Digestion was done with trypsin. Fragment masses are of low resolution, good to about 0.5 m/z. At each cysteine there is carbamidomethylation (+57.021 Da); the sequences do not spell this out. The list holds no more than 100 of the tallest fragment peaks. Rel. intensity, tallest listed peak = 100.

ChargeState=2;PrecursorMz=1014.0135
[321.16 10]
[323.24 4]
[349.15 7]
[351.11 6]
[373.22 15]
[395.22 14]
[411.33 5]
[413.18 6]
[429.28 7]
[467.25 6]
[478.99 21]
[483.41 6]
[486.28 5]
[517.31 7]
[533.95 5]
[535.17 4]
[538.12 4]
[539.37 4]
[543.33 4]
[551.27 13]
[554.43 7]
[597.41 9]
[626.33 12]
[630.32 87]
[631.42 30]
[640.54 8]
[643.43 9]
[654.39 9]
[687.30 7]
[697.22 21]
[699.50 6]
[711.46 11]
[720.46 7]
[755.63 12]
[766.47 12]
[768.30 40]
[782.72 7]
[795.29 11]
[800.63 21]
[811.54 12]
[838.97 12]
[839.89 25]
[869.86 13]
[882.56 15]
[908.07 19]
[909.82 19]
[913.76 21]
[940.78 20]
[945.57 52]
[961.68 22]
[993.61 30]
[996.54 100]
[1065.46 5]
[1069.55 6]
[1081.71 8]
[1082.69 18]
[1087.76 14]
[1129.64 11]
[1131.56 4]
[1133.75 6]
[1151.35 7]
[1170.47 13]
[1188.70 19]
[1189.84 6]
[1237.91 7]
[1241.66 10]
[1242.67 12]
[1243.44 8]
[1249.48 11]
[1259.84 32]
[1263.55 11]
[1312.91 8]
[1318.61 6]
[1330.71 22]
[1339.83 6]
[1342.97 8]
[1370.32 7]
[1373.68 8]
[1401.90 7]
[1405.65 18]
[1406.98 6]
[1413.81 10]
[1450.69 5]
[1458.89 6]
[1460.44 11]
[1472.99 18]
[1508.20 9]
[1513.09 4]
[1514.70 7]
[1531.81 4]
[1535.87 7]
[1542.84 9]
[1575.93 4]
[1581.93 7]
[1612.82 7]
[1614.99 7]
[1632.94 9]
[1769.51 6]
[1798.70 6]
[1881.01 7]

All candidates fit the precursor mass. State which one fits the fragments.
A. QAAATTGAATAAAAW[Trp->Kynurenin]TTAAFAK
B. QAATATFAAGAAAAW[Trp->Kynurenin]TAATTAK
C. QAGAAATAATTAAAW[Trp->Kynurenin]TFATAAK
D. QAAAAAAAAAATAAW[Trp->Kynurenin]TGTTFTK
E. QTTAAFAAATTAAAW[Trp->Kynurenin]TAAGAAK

Candidate D.

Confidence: probable, 90%
Interpreted peaks: {"597.41": "y5", "654.39": "y6", "755.63": "y7", "945.57": "y8", "1087.76": "y10", "1188.70": "y11", "1259.84": "y12", "630.32": "y12^2+", "1330.71": "y13", "1401.90": "y14", "1472.99": "y15", "413.18": "b5", "626.33": "b8", "697.22": "b9", "768.30": "b10", "940.78": "b12", "1082.69": "b14", "1373.68": "b16", "1531.81": "b18", "1632.94": "b19", "1069.55": "y10-H2O", "1241.66": "y12-H2O", "1242.67": "y12-NH3", "467.25": "b6-NH3", "993.61": "b13-H2O", "1413.81": "b17-NH3", "1514.70": "b18-NH3", "811.54": "a11", "395.22": "y3 or b5-H2O", "1189.84": "y11 iso1"}